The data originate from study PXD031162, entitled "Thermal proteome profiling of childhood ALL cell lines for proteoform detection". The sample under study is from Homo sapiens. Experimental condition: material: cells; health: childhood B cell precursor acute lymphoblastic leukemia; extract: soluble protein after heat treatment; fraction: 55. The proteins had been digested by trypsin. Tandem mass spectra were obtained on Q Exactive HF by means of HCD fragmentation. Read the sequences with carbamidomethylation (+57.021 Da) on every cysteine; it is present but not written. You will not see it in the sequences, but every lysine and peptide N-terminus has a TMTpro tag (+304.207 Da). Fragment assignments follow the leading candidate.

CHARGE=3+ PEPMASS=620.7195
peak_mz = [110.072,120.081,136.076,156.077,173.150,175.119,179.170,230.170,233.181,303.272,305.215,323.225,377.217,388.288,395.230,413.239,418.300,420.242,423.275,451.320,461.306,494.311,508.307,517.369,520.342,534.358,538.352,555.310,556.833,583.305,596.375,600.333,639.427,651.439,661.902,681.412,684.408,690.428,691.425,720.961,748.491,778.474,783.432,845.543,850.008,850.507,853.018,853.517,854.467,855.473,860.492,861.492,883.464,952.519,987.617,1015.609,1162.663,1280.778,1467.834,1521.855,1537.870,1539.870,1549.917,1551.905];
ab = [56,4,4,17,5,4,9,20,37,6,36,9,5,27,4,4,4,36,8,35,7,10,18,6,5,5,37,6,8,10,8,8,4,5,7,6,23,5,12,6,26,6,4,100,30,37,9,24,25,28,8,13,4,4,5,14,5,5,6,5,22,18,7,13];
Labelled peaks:
m/z 136.08: imm. Y
m/z 305.22: whole tag
m/z 395.23: PPIS internal
m/z 420.24: b1
m/z 423.28: y5++
m/z 451.32: y1
m/z 508.31: b3++
m/z 520.34: y2-H2O
m/z 538.35: y2
m/z 555.31: a2
m/z 556.83: b4++
m/z 583.31: b2
m/z 639.43: y6++
m/z 651.44: y3
m/z 661.90: b6++
m/z 720.96: y7++
m/z 748.49: y4
m/z 845.54: y5
m/z 987.62: a3
m/z 1015.61: b3
ID: DYKPPISK (0.99)
Modifications: only the fixed ones
Precursor error: +1.5 ppm
Backbone bonds with an ion: 7 of 7
Protein: SR-related and CTD-associated factor 8 (SCAF8, Q9UPN6)
Neutral mass: 1859.137 Da
Cleavage: one end was not made by the enzyme